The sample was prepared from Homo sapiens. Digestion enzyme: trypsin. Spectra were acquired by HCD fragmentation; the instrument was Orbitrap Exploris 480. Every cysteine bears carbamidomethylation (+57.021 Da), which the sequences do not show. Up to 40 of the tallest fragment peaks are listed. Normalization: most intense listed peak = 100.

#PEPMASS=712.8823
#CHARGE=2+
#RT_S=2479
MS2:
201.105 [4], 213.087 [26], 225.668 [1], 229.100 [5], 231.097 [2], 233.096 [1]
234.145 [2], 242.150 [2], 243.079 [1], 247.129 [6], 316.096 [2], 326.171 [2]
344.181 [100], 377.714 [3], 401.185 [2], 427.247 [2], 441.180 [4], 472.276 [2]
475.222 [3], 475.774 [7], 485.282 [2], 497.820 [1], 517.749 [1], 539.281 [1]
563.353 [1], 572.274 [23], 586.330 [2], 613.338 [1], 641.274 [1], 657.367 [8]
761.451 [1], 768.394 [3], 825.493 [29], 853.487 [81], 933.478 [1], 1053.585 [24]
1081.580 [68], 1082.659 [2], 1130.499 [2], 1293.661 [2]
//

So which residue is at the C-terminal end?
Leucine or isoleucine, symbol L/I.

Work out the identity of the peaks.
y2 +DL	247.129
y3 +P	344.181
y4 +M	475.222
y5 +P	572.274
y7 +PV	768.394
b4	485.282
b5 +T	586.330
b6 +A	657.367
b7^2 +P	377.714
b8 +V	853.487
b8^2	427.247
b9^2 +P	475.774
b10 +M	1081.580
b12 +PD	1293.661
y3-18	326.171
a8	825.493
a10	1053.585
int(PM-28)	201.105
int(PD)	213.087
int(PM)	229.100
int(LQ)	242.150
int(PMPD)	441.180

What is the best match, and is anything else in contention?
* SRLQTAPVPMPDL (0.99)

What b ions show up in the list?
b4, b5, b6, b7, b8, b9, b10 and b12.

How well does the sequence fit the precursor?
The m/z calculates to 712.8819, so the error is +0.5 ppm.